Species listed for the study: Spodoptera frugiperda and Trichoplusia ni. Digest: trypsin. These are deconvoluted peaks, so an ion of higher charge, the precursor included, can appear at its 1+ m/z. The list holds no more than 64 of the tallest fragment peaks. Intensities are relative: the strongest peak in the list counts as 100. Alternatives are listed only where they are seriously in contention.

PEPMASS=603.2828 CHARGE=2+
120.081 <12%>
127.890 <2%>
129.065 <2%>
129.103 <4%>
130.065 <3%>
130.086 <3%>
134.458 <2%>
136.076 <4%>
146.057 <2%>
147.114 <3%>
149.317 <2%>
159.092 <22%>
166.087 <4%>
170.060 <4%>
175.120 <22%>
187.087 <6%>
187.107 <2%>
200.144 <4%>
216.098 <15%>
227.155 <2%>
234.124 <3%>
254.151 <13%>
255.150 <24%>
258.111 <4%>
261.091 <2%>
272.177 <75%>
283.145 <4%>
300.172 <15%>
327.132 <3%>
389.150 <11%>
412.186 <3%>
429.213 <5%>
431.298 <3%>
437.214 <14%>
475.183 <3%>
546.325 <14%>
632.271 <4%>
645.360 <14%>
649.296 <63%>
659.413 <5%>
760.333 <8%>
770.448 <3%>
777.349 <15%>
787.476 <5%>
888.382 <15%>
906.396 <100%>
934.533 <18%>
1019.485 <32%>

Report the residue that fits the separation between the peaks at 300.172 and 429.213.
Spacing 129.041 -> glutamate (E), residue mass 129.043.

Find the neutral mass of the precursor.
It comes to 1204.551 Da, via (m/z − 1.00728) × 2.

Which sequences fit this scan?
WIEQPDFDR
ID confidence: 0.99

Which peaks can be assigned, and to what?
120.081 (imm F); 159.092 (imm W); 175.120 (y1); 258.111 (EQ internal); 272.177 (a2); 300.172 (b2); 429.213 (b3); 437.214 (y3); 475.183 (PDFD internal); 632.271 (y5-NH3); 649.296 (y5); 760.333 (y6-NH3); 777.349 (y6); 888.382 (y7-H2O); 906.396 (y7); 1019.485 (y8)

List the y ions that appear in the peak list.
y1, y3, y5, y6, y7 and y8.

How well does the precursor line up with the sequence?
The calculated value is m/z 603.2829, and the resulting error is -0.2 ppm.